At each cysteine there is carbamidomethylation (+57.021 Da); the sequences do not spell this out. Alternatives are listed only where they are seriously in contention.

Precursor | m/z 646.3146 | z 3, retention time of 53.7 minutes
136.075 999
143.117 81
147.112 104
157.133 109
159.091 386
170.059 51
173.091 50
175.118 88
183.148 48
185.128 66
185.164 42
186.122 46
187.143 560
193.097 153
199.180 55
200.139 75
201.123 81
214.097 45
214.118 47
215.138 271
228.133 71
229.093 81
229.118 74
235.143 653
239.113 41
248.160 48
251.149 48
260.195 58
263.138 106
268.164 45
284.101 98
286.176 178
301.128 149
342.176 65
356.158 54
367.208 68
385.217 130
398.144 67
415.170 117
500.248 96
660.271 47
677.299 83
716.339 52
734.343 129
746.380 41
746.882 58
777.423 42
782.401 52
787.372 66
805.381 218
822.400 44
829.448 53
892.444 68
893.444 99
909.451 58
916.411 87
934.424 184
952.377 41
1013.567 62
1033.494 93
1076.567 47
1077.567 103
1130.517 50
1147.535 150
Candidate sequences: {"YVWNNINVEASFDHTK": 0.99}
Mods: none
Chemical formula: C88H125N23O27
Calculated mass: 1935.9115 Da
Intensity explained: 61%
Backbone bonds with an ion: 11 of 15
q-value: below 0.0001
Protein: NAD-dependent epimerase/dehydratase domain-containing protein (PTTT1_LOCUS32753, A0A8J9S9Z5)
Position in protein: 311-326
Organism: Phaeodactylum tricornutum
Neutral mass: 1935.922 Da
Order not fixed by the main ion series: Y1-V2, W3-N5, S11-F12
Fragment ions:
147.11 y1
248.16 y2
385.22 y3
500.25 y4
734.34 y6
805.38 y7
934.42 y8
1033.49 y9
1147.54 y10
263.14 b2
677.30 b5
367.21 y3-H2O
716.34 y6-H2O
787.37 y7-H2O
916.41 y8-H2O
1130.52 y10-NH3
660.27 b5-NH3
235.14 a2
186.12 internal NV-CO
200.14 internal NI-CO
201.12 internal VE-CO
214.12 internal NV
228.13 internal NI
229.09 internal NN
229.12 internal VE
239.11 internal HT
301.13 internal WN
342.18 internal NNI
415.17 internal WNN
136.08 Imm-Y
159.09 Imm-W

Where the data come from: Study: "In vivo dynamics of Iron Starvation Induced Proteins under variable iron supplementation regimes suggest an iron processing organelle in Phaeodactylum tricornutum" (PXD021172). Origin (species): Phaeodactylum tricornutum. Protease: trypsin. Measured on Q Exactive Plus.